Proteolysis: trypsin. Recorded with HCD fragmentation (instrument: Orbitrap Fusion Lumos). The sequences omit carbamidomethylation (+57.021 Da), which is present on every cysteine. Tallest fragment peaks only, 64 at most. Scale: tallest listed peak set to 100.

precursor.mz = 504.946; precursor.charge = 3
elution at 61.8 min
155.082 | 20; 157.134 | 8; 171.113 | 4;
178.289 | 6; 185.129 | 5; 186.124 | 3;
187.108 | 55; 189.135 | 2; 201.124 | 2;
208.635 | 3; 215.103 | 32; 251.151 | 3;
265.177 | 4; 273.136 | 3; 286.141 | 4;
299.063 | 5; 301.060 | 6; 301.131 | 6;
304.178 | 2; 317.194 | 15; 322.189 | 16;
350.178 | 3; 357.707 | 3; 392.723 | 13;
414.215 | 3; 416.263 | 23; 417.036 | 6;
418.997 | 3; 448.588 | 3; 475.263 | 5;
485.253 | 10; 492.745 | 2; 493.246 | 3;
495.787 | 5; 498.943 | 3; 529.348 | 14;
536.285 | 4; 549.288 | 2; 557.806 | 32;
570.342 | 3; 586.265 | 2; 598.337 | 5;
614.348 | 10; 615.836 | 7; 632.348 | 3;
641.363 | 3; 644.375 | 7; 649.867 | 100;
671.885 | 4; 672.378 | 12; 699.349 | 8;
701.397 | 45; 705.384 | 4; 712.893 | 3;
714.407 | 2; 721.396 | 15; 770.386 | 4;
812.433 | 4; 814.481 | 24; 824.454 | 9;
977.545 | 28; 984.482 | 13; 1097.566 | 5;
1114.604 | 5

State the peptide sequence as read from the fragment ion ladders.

Charge 3+ and m/z 504.946 put the neutral mass of the precursor at 1511.816 Da.

In the y series, reading runs from the C-terminus and begins at water plus a proton (19.018):
y 189.135: +170.117 = tentatively A + V, or G + L/I, order unknown
y 317.194: +128.059 = Q
y 416.263: +99.069 = V
y 529.348: +113.085 = L/I
y 644.375: +115.027 = D
y 701.397: +57.022 = G
y 814.481: +113.084 = L/I
y 977.545: +163.064 = Y
y 1114.604: +137.059 = H
From the last y ion to the intact peptide (MH+): 398.22 = a gap of unknown composition

b ions read from the N-terminal end; the starting point is a proton (1.007):
b2 215.103: +214.096 = tentatively D + V, order unknown
b3 286.141: +71.038 = A
b5 536.285: +250.144 = tentatively H + L/I, order unknown
b6 699.349: +163.064 = Y
b7 812.433: +113.084 = L/I
b9 984.482: +172.049 = tentatively D + G, order unknown
b10 1097.566: +113.084 = L/I
The gap from the last b ion to the whole peptide (MH+, less water) is 397.25, which corresponds to a gap of unknown composition

From b 286.141, y 1114.604 and the neutral mass: 113.09 = L/I

Sequence with mass gaps: <214.096>ALHYLGDLVQ<170.117>. I and L are not distinguished.

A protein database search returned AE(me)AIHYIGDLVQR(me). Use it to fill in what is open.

214.096: AE(me), 214.095 by calculation
170.117: R(me), 170.117 by calculation
The whole peptide comes to 1511.810 Da, against 1511.816 measured.

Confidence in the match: strong, 90%
Annotated peaks:
int. AI-CO 157.134
int. IG 171.113
int. AI 185.129
a2 187.108
y1 189.135
y3²⁺ 208.635
b2 215.103
int. IH 251.151
y4²⁺ 265.177
int. HY-CO 273.136
b3 286.141
int. HY 301.131
y2 317.194
int. AIH 322.189
b6²⁺ 350.178
int. IHY 414.215
y3 416.263
int. AIHY 485.253
b9²⁺ 492.745
precursor-H2O³⁺ 498.943
y4 529.348
b5 536.285
b10²⁺ 549.288
y9²⁺ 557.806
y10²⁺ 614.348
y5 644.375
y11²⁺ 649.867
b6 699.349
y6 701.397
y12²⁺ 721.396
b7 812.433
y7 814.481
y8 977.545
b9 984.482
b10 1097.566
y9 1114.604